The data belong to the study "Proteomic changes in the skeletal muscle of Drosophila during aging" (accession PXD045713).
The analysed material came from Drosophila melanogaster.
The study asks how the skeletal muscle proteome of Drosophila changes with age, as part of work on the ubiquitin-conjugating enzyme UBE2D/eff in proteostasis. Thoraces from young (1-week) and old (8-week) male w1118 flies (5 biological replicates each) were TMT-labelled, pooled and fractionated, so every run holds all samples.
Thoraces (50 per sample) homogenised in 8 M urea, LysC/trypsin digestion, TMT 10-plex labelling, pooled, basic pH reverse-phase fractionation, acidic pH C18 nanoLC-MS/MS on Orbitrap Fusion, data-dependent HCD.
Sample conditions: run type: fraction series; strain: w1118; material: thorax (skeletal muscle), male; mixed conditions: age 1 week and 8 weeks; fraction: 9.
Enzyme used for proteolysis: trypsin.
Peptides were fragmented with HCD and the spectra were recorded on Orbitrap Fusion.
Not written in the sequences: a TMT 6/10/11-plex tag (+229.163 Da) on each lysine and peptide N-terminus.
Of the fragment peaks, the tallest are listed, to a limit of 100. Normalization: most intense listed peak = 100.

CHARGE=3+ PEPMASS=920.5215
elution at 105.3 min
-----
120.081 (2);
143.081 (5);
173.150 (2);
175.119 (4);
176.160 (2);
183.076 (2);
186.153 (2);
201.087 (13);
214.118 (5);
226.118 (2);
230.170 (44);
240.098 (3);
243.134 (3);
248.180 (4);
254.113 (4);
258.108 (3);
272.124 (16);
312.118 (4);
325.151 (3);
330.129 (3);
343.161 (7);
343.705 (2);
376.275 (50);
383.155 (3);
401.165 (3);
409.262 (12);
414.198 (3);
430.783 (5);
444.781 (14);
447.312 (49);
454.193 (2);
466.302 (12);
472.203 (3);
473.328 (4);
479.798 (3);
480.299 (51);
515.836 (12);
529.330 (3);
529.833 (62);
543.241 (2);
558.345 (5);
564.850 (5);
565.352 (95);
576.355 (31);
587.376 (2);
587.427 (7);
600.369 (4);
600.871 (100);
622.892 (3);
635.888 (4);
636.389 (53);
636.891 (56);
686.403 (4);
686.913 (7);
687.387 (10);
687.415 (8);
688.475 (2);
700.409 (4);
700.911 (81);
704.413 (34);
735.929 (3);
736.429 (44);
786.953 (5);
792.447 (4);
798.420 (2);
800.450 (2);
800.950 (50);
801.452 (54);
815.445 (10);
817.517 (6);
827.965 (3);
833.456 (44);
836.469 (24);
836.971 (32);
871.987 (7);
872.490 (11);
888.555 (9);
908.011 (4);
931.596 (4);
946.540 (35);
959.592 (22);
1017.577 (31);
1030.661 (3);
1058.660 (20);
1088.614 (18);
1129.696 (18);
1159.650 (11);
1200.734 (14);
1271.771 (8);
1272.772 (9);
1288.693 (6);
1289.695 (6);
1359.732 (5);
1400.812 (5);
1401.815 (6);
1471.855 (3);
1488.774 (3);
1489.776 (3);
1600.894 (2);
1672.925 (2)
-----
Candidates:
#1 KTEAAVAAAEAEAAALEQEAK [99%]
Modified residues: only the fixed ones
Chemical formula: C111[13C]12H206N27[15N]3O40
Explained intensity: 91%
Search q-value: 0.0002
Ion assignments: 143.08 internal-AA, 183.08 internal-EA-H2O, 201.09 internal-EA, 214.12 internal-AAA, 230.17 tag ion, 240.10 internal-EQ-H2O, 243.13 internal-LE, 254.11 internal-EAA-H2O, 258.11 internal-EQ, 272.12 internal-EAA, 312.12 internal-EAE-H2O, 330.13 internal-EAE, 343.16 internal-AAAE, 343.71 y(4)-H2O++, 376.28 y(1), 401.17 internal-AEAE, 409.26 b(3)++, 444.78 b(4)++, 447.31 y(2), 480.30 b(5)++, 529.83 b(6)++, 558.35 y(3)-H2O, 565.35 b(7)++, 576.36 y(3), 587.43 b(1), 600.87 b(8)++, 636.39 b(9)++, 636.89 b(9)++ M+1, 686.40 y(4)-H2O, 687.39 y(4)-NH3, 688.48 b(2), 700.91 b(10)++, 704.41 y(4), 736.43 b(11)++, 800.95 b(12)++, 801.45 b(12)++ M+1, 815.45 y(5)-H2O, 817.52 b(3), 833.46 y(5), 836.47 b(13)++, 836.97 b(13)++ M+1, 871.99 b(14)++, 872.49 b(14)++ M+1, 888.56 b(4), 931.60 a(5), 946.54 y(6), 959.59 b(5), 1017.58 y(7), 1030.66 a(6), 1058.66 b(6), 1088.61 y(8), 1129.70 b(7), 1159.65 y(9), 1200.73 b(8), 1271.77 b(9), 1272.77 b(9) M+1, 1288.69 y(10), 1289.70 y(10) M+1, 1359.73 y(11), 1400.81 b(10), 1401.82 b(10) M+1, 1471.86 b(11), 1488.77 y(12), 1489.78 y(12) M+1, 1600.89 b(12)